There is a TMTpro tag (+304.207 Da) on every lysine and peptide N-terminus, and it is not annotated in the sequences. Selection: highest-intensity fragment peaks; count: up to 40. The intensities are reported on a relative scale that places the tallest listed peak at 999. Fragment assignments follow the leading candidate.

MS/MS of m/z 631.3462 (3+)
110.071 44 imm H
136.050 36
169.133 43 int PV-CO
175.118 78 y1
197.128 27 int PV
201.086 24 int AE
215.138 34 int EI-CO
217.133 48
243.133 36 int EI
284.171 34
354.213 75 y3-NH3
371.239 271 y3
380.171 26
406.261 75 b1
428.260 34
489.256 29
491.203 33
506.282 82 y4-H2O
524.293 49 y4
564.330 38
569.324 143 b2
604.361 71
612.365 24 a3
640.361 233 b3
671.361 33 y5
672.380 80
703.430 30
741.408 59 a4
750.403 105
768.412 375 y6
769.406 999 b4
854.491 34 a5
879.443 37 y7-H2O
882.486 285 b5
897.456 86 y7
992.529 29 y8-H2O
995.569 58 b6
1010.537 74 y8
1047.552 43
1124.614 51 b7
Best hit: TYAEILEPFH(+15.99)PVR
Posterior probability: 0.90
PTMs: oxidation on H10
Explained intensity: 85%
Source protein: NADH dehydrogenase [ubiquinone] 1 subunit C2 (Ndufc2, Q9CQ54)
Organism: Mus musculus

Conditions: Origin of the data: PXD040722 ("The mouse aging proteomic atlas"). The sample is from Mus musculus. The sample: strain: C57BL/6J; genotype: wild type; mixed in run: ages 6, 15, 24 and 30 months. Proteolysis was carried out with trypsin. Measured on Orbitrap Fusion Lumos.